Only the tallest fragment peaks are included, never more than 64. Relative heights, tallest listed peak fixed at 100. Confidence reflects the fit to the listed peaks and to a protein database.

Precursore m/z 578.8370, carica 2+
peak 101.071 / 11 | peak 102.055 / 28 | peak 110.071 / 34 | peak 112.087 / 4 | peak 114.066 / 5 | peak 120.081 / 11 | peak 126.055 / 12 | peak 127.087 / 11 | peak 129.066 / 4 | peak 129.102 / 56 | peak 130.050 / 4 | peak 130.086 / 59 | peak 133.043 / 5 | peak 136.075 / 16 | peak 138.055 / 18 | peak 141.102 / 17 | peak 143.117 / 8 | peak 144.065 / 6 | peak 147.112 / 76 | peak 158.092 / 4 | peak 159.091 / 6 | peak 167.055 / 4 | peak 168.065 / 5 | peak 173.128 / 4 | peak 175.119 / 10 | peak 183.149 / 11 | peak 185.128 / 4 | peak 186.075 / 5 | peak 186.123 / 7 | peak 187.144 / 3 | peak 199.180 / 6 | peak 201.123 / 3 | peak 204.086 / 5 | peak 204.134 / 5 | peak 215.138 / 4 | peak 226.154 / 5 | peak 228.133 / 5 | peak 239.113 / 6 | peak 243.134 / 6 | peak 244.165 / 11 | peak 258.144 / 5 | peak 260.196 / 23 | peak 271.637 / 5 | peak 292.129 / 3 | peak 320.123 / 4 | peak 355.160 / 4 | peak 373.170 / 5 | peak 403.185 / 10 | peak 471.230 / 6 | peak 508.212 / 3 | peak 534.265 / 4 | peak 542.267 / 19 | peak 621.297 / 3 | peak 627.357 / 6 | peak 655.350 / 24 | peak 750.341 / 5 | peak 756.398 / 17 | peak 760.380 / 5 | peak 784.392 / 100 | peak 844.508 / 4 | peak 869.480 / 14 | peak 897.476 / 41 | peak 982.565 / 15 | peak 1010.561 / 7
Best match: [Carbamidomethyl]-RQEALELIK (outside chance, 35%); else RQE[Carbamidomethyl]ALELIK (outside chance, 25%)
Matched peaks for the first candidate:
ion	m/z
immonium Q	101.071
immonium E	102.055
immonium R-NH3	112.087
y1-H2O	129.102
y1-NH3	130.086
y1	147.112
internal-AL	185.128
internal-LE-CO	215.138
internal-LE	243.134
y2	260.196
b4++	271.637
b3	471.230
b4	542.267
a5	627.357
b5	655.350
a6	756.398
b6	784.392
a7	869.480
b7	897.476
a8	982.565
b8	1010.561

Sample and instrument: The sample analysed here came from Rattus norvegicus. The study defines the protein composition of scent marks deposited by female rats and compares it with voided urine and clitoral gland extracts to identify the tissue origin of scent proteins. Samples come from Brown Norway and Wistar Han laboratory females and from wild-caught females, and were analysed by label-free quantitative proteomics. Conditions of this sample: method: nanoLC-MS/MS, data-dependent acquisition, label-free. Proteolytic enzyme: trypsin.